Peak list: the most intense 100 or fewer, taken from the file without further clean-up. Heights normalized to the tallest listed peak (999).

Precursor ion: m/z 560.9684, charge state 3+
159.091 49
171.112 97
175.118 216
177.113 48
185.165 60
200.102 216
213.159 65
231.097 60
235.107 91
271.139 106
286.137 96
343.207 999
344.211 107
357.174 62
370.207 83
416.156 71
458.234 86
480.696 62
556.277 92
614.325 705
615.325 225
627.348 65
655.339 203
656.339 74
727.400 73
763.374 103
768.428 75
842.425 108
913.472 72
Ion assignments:
y1	175.118
y3	343.207
y4	458.234
y6	614.325
y7	727.400
y9	913.472
b2	200.102
b3	271.139
b4	370.207
b7	655.339
b8	768.428
a7	627.348
internal-AV	171.112
internal-VL-28	185.165
internal-VL	213.159
internal-VAD	286.137
internal-AVAD	357.174
y3 iso1	344.211
y6 iso1	615.325
b7 iso1	656.339
Suggested sequence: AQAVADVLADLGVDPAR
Confidence: 0.99
Modifications: none | Formula: C72H121N21O25 | Precursor mass error: -0.5 ppm | Share of listed intensity explained: 84% | Cleavages seen: 10 of 16 | Organism: Pseudomonas aeruginosa | Order not fixed by the main ion series: A1-Q2, A5-V7, A9-D10, G12-V13, P15-A16

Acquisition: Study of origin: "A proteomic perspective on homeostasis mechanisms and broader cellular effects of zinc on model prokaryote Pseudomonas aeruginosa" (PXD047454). Sample species: Pseudomonas aeruginosa PAO1. Experimental condition: material: cells; medium: M9 minimal medium; time: 16 h (mid-log phase). Proteins were cut into peptides with trypsin. The instrument used was Q Exactive.